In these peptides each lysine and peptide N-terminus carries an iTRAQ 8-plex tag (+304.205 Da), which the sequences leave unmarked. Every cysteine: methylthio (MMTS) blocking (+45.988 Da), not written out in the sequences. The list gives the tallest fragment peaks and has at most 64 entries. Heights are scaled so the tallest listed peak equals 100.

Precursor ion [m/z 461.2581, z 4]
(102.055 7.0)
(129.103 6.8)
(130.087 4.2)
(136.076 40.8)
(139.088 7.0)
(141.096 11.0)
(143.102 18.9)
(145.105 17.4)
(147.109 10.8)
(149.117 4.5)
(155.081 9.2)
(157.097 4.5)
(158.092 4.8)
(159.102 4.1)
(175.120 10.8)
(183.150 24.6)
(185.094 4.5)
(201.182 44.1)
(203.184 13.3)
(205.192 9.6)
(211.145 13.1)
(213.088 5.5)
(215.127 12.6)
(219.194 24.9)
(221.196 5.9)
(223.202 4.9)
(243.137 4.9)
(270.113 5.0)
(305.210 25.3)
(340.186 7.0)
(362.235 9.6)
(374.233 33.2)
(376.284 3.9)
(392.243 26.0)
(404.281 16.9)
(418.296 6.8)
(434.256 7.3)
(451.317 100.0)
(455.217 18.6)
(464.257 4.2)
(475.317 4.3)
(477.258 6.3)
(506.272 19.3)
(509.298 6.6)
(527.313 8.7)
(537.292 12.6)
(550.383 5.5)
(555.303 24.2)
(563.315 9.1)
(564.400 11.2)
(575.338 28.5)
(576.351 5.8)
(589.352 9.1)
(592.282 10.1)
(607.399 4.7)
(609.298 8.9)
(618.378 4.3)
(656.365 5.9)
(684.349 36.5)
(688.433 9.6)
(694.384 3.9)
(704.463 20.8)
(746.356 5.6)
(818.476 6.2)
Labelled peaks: y1 +K (451.317); y2 +V (550.383); y3 +G (607.399); y4 +P (704.463); b1 +S (392.243); b2 +Y (555.303); b3 +E (684.349); b2-H2O (537.292); a2 (527.313); int(EPL) (340.186); imm. E (102.055); imm. Y (136.076); whole tag (305.210)
Peptide call: SYEPLEDPGVK - 0.99
Calculated monoisotopic mass: 1841.0032 Da
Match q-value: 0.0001
Precursor neutral mass: 1841.003 Da
Residues whose order the peaks leave open: P4-D7

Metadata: The sample under study is from Homo sapiens. The protease used was trypsin. The data come from TripleTOF 5600.